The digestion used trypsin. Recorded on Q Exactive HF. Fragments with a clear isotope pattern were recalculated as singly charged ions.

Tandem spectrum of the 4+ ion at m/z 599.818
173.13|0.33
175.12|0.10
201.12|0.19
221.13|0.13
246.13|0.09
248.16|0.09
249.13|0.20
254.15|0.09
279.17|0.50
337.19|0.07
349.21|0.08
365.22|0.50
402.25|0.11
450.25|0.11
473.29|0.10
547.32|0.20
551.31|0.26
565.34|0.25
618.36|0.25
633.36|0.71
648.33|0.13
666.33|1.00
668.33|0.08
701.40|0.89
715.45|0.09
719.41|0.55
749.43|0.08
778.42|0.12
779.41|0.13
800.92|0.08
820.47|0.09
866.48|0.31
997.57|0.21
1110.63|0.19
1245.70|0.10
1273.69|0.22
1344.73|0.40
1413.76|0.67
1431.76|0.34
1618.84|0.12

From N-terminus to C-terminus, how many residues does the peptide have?
21 residues long.

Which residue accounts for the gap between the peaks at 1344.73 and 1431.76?
Here the gap is 87.03, a match for serine (S) with its residue mass of 87.03.

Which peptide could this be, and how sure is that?
KPGLYTIISHYASWIDTTTTK, 99%

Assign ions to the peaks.
- 248.16: y2
- 349.21: y3
- 450.25: y4
- 551.31: y5
- 666.33: y6
- 779.41: y7
- 1110.63: b10
- 1273.69: b11
- 1344.73: b12
- 1431.76: b13
- 648.33: y6-H2O
- 1413.76: b13-H2O
- 800.92: b14-NH3^2+
- 1245.70: a11